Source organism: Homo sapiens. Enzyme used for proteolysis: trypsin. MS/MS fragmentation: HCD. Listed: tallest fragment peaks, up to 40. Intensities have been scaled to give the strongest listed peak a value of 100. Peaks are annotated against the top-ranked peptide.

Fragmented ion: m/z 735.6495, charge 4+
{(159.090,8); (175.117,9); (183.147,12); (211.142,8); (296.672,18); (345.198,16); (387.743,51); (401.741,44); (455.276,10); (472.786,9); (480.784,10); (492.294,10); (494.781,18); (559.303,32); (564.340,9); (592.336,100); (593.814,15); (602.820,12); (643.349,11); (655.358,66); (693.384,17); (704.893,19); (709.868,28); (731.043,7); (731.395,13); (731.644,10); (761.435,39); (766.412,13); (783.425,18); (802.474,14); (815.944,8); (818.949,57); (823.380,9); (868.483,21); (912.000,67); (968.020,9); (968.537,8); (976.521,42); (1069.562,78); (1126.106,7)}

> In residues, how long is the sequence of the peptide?
The peptide has 26 residues.

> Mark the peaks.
{"y8^2": 492.294, "y12^2": 655.358, "y13^2 +V": 704.893, "y14^2 +L": 761.435, "y15^2 +D": 818.949, "y16^2 +V": 868.483, "y17^2 +S": 912.000, "y18^2 +E": 976.521, "y19^2 +W": 1069.562, "y20^2 +L": 1126.106, "y21^3 +P": 783.425, "b4": 455.276, "b5 +H": 592.336, "b5^2": 296.672, "b6^2 +P": 345.198, "b7 +L": 802.474, "b7^2": 401.741, "b8^2 +W": 494.781, "b9^2 +E": 559.303, "b10^2 +S": 602.820, "b12^2 +VD": 709.868, "b13^2 +L": 766.412, "b14^2 +V": 815.944, "b10-H2O^2": 593.814, "b11-H2O^2": 643.349, "a5": 564.340, "precursor-NH3^4": 731.395, "precursor-NH3^4+i": 731.644}

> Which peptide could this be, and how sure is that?
NRALHPLWESVDLVPGGDRQSPINIR
P(correct): 0.99